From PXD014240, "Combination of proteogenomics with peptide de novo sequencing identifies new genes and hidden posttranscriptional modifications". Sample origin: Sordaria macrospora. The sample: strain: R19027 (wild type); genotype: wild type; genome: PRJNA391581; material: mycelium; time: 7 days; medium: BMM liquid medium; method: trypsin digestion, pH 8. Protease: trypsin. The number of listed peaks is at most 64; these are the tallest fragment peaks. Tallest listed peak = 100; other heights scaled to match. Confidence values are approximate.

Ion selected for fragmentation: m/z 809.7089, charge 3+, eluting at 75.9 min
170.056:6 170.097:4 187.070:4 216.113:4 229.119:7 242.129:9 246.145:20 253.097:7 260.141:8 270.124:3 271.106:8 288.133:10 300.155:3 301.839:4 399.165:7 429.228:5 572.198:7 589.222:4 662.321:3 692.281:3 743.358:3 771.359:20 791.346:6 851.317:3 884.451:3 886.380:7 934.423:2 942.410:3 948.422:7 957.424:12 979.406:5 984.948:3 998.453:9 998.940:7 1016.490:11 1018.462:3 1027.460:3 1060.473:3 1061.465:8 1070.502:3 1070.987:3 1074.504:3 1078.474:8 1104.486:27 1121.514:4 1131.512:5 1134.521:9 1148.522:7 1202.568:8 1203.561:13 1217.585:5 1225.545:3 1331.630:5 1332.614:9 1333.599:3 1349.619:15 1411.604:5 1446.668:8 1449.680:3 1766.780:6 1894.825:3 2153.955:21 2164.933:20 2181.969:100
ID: WTEGDFDKVFADGREELGEIN - 99%
PTMs: none
Formula: C107H155N27O38
Calculated mass: 2426.1026 Da
Explained intensity: 58%
Bonds covered: 10 of 20
Observed mass: 2426.105 Da
Order taken from the database: W1-T2, E3-D5, F6-D7, G13-L17, G18-E19, I20-N21
Ion assignments:
246.145: y2
1016.490: y9
1131.512: y10
1202.568: y11
1349.619: y12
1070.502: y19++
288.133: b2
589.222: b5
851.317: b7
979.406: b8
1078.474: b9
1225.545: b10
1411.604: b12
998.453: b17++
2181.969: b19
229.119: y2-NH3
1331.630: y12-H2O
1332.614: y12-NH3
270.124: b2-H2O
399.165: b3-H2O
1060.473: b9-H2O
1061.465: b9-NH3
1018.462: b18-NH3++
2164.933: b19-NH3
260.141: a2
2153.955: a19
187.070: int(EG)
300.155: int(ELG)